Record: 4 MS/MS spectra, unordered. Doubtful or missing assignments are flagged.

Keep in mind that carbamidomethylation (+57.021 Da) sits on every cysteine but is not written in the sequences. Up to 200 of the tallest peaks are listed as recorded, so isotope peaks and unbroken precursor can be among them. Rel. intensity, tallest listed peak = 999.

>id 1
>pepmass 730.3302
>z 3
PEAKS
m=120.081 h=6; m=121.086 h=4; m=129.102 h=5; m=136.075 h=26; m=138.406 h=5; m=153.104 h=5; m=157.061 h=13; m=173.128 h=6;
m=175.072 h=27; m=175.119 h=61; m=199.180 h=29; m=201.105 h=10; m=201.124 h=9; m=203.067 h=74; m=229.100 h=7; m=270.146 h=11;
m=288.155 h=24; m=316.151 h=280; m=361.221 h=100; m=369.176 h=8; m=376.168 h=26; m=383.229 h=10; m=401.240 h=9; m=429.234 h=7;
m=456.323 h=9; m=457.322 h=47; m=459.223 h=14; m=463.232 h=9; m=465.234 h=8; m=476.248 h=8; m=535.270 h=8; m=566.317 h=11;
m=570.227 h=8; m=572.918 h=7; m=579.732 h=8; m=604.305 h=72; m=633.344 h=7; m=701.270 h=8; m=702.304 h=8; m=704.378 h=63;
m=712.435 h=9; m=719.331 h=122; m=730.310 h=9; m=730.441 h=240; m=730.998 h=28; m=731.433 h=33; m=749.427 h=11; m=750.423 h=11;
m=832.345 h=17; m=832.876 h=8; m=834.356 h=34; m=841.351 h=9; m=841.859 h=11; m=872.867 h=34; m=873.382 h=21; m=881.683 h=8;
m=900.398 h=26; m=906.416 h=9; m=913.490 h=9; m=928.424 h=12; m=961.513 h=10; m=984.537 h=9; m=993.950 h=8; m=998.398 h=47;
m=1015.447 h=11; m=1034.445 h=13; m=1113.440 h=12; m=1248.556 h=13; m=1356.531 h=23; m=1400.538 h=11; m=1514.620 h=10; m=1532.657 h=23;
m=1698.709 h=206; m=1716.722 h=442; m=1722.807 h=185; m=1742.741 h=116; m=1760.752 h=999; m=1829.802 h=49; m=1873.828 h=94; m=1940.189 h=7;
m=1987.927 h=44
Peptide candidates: unassigned

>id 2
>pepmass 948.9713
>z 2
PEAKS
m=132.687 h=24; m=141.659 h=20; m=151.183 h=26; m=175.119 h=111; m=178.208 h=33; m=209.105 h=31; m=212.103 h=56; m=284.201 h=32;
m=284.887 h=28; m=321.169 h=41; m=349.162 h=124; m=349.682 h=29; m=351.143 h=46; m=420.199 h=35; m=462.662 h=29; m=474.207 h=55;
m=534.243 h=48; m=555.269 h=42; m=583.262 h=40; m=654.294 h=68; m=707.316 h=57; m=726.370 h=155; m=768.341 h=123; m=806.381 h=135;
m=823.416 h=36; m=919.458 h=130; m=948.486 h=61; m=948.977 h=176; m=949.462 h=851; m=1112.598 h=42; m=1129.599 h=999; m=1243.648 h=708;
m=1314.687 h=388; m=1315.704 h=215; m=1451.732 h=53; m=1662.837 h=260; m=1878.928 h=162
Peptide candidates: {"FSPNHANPIIVSAGW[+15.9949]DR": "leaning"}
What each peak is: 1129.599 = y10, 1243.648 = y11, 1314.687 = y12, 1662.837 = y15, 948.977 = parent++, 726.370 = y13++, 806.381 = y7, 919.458 = y8, 349.162 = int PNH, 768.341 = b7, 175.119 = y1, 654.294 = b6, 707.316 = y6, 212.103 = int PN, 474.207 = y3-H2O, 1451.732 = y13, 534.243 = int PNHAN, 555.269 = a5, 583.262 = b5, 823.416 = y15-NH3++, 420.199 = int PNHA, 209.105 = int HA

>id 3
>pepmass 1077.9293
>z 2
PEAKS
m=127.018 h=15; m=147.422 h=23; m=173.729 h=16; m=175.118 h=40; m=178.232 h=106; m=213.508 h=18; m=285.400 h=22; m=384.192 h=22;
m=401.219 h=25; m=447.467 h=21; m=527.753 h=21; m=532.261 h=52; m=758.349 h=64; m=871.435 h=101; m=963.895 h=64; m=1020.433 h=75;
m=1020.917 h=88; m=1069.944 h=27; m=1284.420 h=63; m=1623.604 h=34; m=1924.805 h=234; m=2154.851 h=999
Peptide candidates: {"DDGSFYEFGEDIPEMPER and a sodium ion in place of a proton (+21.982 Da), position not fixed by the fragments": "tentative"}
What each peak is: 2154.851 = parent, 1924.805 = y16, 871.435 = y7, 1020.433 = y17++, 758.349 = y6, 1284.420 = b11, 532.261 = y4, 175.118 = y1, 1623.604 = b14, 401.219 = y3, 384.192 = y3-NH3

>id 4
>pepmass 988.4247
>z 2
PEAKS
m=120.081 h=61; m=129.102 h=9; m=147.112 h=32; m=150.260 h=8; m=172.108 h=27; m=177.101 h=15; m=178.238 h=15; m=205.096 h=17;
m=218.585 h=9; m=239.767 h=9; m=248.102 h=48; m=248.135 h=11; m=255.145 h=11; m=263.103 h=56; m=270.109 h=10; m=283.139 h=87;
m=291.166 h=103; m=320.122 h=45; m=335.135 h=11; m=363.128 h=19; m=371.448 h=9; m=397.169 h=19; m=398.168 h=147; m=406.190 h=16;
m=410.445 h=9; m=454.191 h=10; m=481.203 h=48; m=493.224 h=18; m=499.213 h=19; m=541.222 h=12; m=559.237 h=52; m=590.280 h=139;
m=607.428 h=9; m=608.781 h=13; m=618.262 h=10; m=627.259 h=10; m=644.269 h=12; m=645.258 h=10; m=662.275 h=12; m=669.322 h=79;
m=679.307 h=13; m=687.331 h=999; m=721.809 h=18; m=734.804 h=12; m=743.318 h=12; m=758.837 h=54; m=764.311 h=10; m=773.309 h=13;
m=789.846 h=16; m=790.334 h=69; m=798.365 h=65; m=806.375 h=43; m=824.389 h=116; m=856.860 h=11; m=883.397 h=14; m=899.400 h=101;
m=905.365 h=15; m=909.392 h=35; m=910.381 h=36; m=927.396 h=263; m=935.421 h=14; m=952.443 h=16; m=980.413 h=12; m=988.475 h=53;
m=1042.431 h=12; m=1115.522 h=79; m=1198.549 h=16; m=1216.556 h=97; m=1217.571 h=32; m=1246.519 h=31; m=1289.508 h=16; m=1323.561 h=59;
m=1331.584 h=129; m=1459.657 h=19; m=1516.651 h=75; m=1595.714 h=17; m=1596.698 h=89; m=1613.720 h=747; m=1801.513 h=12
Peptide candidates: {"[+43.0058]-GFDPGQDTYQHPPSDGSK": "fairly confident"}
What each peak is: 687.331 = y7, 1613.720 = y15, 398.168 = int DPGQ, 590.280 = y6, 1331.584 = y12, 824.389 = y8, 291.166 = y3, 1216.556 = y11, 1596.698 = y15-NH3, 283.139 = int PGQ, 1115.522 = y10, 669.322 = y7-H2O, 1516.651 = y14, 798.365 = y15-H2O++, 120.081 = immonium F, 263.103 = int FD, 758.837 = y14++, 248.102 = b2, 806.375 = y8-H2O, 147.112 = y1, 499.213 = int PGQDT, 397.169 = int PPSD, 363.128 = b3, 1459.657 = y13, 721.809 = y13-NH3++, 493.224 = y5, 1595.714 = y15-H2O, 1198.549 = y11-H2O, 406.190 = y4, 952.443 = y9, 1289.508 = b11, 935.421 = y9-NH3, 608.781 = y11++, 662.275 = int PGQDTY, 541.222 = int PPSDGS, 335.135 = a3, 454.191 = int PPSDG, 645.258 = b6, 270.109 = int DPG, 627.259 = b6-H2O, 129.102 = y1-H2O

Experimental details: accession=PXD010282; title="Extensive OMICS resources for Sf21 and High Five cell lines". The study covers Spodoptera frugiperda and Trichoplusia ni. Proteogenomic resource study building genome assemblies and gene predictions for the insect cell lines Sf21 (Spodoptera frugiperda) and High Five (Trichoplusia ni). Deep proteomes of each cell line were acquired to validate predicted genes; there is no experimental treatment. The digesting enzyme was trypsin. Charge deconvolution was applied to those fragments whose charge was readable.